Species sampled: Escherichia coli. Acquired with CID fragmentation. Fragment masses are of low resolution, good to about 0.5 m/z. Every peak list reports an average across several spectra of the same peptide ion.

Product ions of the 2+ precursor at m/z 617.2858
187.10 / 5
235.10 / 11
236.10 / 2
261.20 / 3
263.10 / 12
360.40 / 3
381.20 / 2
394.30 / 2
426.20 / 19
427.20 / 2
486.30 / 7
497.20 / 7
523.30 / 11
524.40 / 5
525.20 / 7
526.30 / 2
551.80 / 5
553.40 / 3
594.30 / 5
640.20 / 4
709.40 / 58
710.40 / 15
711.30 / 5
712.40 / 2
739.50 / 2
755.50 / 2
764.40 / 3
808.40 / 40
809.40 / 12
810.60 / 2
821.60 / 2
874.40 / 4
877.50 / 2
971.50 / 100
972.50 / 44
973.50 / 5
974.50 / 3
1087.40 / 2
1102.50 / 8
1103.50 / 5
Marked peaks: y2 +NK 261.20, y3 +V 360.40, y4 +Y 523.30, y5 +A 594.30, y6 +D 709.40, y7 +V 808.40, y8 +Y 971.50, y8^2+ 486.30, y9 +M 1102.50, y9^2+ 551.80, b2 +MM 263.10, b3 +Y 426.20, b4 +V 525.20, b5 +D 640.20, b6 +A 711.30, b7 +Y 874.40, b9 +VN 1087.40, a2 235.10, a4 497.20, b3 isotope 427.20, y4 isotope 524.40, b4 isotope 526.30, y6 isotope 710.40, b6 isotope 712.40, y7 isotope 809.40, y8 isotope 972.50, y9 isotope 1103.50
Top candidate: MMYVDAYVNK
Certainty: 0.99
Modified residues: none
Molecular formula: C55H84N12O16S2
Theoretical neutral mass: 1232.5570 Da
Explained intensity: 92%
Cleavages seen: 9 of 9
Taxon: Escherichia coli
Residues whose order the peaks leave open: none